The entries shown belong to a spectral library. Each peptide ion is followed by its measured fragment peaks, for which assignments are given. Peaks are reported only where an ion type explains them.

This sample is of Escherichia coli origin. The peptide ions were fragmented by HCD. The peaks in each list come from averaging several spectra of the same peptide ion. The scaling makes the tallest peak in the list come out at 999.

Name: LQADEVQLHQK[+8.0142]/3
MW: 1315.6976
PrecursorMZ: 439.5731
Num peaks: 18
101.07 242 immonium Q
102.06 449 immonium E
110.07 999 immonium H
137.12 532 y1-H2O+
155.13 166 y1+
214.15 92 a2+
225.12 105 b2-NH3+
242.15 151 b2+
265.17 159 y2-H2O+
266.16 250 y2-NH3+
283.19 109 y2+
298.10 104 int ADE-H2O
316.11 130 int ADE
420.24 339 y3+
533.33 114 y4+
644.36 132 y5-NH3+
661.39 93 y5+
760.45 101 y6+
ID confidence: 99%

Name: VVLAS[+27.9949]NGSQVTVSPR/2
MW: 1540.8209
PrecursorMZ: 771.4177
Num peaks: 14
158.09 147 y1-NH3+
171.15 717 a2+
175.12 429 y1+
199.14 999 b2+
255.14 132 y2-NH3+
272.17 159 y2+
312.23 228 b3+
359.20 356 y3+
559.32 379 y5+
658.39 147 y6+
786.45 86 y7+
930.49 508 y9+
1159.56 489 y11+
1230.59 203 y12+
ID confidence: 95%

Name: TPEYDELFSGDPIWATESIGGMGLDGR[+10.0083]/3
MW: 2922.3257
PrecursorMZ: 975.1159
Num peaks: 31
102.06 157 immonium E
120.08 810 immonium F
136.08 862 immonium Y
159.09 999 immonium W
173.13 97 int SI-CO
181.10 104 b2-H2O+
183.11 103 int SI-H2O
183.15 263 int PI-CO
185.13 237 y1+
199.11 169 b2+
201.12 184 int SI
211.14 160 int PI
213.09 99 int DP
227.10 181 int PE
228.13 99 int IGG
229.12 129 int LD
231.10 99 int TE
235.11 119 int FS
242.15 767 y2+
357.17 103 y3+
472.25 143 int IWAT
505.19 153 int PEYD
527.28 153 y5+
715.34 211 y7+
735.28 107 b6+
772.36 571 y8+
848.36 112 b7+
885.45 137 y9+
972.48 252 y10+
1202.57 109 y12+
1254.51 102 b11+
ID confidence: 99%